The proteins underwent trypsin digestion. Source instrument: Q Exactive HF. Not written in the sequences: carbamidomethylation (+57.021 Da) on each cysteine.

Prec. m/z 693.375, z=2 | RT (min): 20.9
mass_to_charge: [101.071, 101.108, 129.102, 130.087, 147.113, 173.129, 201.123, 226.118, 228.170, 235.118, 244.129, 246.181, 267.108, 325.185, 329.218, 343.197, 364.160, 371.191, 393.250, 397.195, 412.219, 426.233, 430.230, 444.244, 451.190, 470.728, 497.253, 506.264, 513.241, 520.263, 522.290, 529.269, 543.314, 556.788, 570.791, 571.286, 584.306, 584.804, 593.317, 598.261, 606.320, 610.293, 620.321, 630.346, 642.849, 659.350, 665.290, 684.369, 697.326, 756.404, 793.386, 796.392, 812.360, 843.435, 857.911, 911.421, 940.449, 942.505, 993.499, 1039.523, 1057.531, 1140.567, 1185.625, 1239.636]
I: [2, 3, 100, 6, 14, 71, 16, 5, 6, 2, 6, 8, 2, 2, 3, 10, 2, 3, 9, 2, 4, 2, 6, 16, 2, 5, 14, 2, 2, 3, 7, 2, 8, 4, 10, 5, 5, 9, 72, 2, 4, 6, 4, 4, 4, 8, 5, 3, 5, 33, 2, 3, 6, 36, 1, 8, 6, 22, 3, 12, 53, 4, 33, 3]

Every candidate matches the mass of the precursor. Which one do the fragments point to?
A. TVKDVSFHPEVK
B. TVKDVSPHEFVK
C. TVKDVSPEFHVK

Answer: B

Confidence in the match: 0.99
Fragment matches: y1-H2O at 129.102, y10^2+ at 593.317, a2 at 173.129, y9 at 1057.531, y7 at 843.435, y6 at 756.404, y10 at 1185.625, y8 at 942.505, b4 at 444.244, b2 at 201.123, y1 at 147.113, b9^2+ at 497.253, y9-H2O at 1039.523, b10^2+ at 570.791, int(VKD) at 343.197, y3 at 393.250, y10-NH3^2+ at 584.804, b5 at 543.314, y5 at 659.350, y2 at 246.181, y4 at 522.290, y1-NH3 at 130.087, int(KDVS) at 430.230, int(KD) at 244.129, int(PHEFV) at 610.293, y2-H2O at 228.170, y10-H2O^2+ at 584.306, b6 at 630.346, y11^2+ at 642.849, b10 at 1140.567, b11^2+ at 620.321, b11 at 1239.636, p-H2O^2+ at 684.369, y9-H2O^2+ at 520.263, b3 at 329.218, immonium K at 101.108, b9 at 993.499, int(PHE) at 364.160, b4-H2O at 426.233, int(SPHE) at 451.190, int(PH) at 235.118, y9^2+ at 529.269, int(HE) at 267.108